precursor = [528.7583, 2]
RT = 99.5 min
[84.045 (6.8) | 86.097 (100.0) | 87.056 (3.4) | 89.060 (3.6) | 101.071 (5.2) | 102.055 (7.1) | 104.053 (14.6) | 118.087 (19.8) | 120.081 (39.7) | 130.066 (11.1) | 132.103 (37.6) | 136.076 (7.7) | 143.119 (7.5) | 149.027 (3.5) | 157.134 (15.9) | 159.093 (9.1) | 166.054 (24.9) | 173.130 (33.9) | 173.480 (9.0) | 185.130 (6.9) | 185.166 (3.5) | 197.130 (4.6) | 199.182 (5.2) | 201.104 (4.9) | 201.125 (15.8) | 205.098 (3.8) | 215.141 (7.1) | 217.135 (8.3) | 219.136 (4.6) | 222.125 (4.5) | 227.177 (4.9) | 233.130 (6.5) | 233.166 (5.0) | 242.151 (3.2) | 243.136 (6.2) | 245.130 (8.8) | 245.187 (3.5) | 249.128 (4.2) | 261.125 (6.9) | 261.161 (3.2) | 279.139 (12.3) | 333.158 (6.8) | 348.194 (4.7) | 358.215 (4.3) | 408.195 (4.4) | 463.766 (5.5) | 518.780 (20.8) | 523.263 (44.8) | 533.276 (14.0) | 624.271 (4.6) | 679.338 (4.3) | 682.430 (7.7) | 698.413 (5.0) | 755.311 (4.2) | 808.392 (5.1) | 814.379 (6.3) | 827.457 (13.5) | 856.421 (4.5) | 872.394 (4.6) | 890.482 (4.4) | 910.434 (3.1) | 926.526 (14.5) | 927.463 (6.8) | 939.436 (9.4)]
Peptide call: ALPYFSEMV - strong, 90%
Modified residues: none | Monoisotopic mass: 1055.4998 Da | Error: +2.2 ppm | Explained intensity: 37% | Cleavages seen: 3 of 8 | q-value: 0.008 | Source protein: Integrator complex subunit 11 (INTS11, Q5TA45) | Location: 76-84 | Taxon: Homo sapiens | Measured neutral mass: 1055.502 Da | Order taken from the database: A1-L2, P3-E7
Ion assignments: 84.05: imm. E-H2O, 86.10: imm. L/I, 102.06: imm. E, 104.05: imm. M, 118.09: y1, 120.08: imm. F, 136.08: imm. Y, 157.13: a2, 185.13: b2, 249.13: y2, 408.20: internal-PYF, 624.27: internal-PYFSE, 755.31: internal-PYFSEM, 808.39: b7, 872.39: y7, 939.44: b8

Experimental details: The sample analysed here came from Homo sapiens. The sample: run type: fraction series; strain: SK-N-MC expressing HLA-A*02:01; material: cells; health: Ewing sarcoma; treatment: interferon gamma; dose: 100 IU/mL; time: 24 h; extract: HLA class I peptides (bb7.2 immunoprecipitation); fraction: 2. Digestion protocol: none (no protease). Peptides were fragmented with HCD and the spectra were recorded on Orbitrap Fusion.